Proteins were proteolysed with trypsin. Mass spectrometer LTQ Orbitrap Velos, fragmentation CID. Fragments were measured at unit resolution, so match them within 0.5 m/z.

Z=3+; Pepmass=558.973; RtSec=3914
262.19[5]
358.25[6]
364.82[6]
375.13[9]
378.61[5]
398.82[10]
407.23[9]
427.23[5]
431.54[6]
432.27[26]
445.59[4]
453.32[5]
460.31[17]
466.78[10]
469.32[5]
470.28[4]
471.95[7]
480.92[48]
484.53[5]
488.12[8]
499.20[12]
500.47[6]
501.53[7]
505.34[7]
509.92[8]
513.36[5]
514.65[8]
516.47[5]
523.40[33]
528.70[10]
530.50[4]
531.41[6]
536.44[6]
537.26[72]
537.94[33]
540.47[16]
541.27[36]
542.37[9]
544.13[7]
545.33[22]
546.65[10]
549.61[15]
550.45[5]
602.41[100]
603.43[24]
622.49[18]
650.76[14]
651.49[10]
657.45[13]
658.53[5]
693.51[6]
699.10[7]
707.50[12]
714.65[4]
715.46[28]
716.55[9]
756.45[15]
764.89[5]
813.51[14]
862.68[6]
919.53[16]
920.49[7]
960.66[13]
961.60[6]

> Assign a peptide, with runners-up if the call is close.
NDKGELVGFLGIGIDK (0.99)

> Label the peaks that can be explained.
m/z 262.19: y2
m/z 375.13: y3
m/z 407.23: b8^2
m/z 432.27: y4
m/z 460.31: y9^2
m/z 480.92: b9^2
m/z 509.92: y10^2
m/z 537.26: b10^2
m/z 545.33: y5
m/z 602.41: y6
m/z 603.43: y6 13C
m/z 657.45: b6
m/z 658.53: b6 13C
m/z 707.50: b14^2
m/z 715.46: y7
m/z 716.55: y7 13C
m/z 756.45: b7
m/z 764.89: b15^2
m/z 813.51: b8
m/z 862.68: y8
m/z 919.53: y9
m/z 920.49: y9 13C
m/z 960.66: b9
m/z 961.60: b9 13C